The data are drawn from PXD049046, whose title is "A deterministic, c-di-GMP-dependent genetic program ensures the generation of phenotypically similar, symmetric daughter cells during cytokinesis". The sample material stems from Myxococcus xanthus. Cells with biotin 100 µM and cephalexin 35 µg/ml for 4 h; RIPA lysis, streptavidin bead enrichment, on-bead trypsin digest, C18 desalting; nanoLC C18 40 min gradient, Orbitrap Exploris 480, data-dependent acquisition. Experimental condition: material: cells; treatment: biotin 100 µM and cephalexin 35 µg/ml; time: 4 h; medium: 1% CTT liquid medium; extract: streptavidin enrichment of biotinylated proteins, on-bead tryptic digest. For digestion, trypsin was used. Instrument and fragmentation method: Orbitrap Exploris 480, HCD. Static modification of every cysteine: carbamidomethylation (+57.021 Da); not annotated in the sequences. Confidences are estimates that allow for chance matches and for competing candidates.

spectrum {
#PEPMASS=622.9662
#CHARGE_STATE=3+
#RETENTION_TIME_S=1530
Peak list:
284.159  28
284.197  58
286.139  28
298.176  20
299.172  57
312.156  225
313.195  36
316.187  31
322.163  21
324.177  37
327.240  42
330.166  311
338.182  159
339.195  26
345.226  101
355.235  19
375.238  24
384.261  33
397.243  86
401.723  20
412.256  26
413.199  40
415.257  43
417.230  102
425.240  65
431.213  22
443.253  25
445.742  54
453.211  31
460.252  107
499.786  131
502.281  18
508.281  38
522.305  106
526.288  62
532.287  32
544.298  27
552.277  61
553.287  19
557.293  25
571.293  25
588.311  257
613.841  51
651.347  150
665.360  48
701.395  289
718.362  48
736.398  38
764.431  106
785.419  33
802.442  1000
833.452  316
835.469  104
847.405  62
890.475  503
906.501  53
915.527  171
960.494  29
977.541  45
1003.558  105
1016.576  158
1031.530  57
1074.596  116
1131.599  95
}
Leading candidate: GQSTGDQSEAAALEFSLR 0.90
Modified residues: none; Chemical formula: C77H123N23O31; Explained intensity: 13%; Cleavages seen: 7 of 17; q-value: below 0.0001; Precursor neutral mass: 1865.877 Da
Fragment ions:
* 375.238 = y3
* 522.305 = y4
* 588.311 = y11-H2O²⁺
* 651.347 = y5
* 764.431 = y6
* 835.469 = y7
* 906.501 = y8
* 977.541 = y9
Likely also present: LDTITLQDLGR (2+), giving b3 330.166, y3 345.226, b4 443.253, y4 460.252, b5 544.298, y6 701.395, y7 802.442, y8 915.527, y9 1016.576, y10 1131.599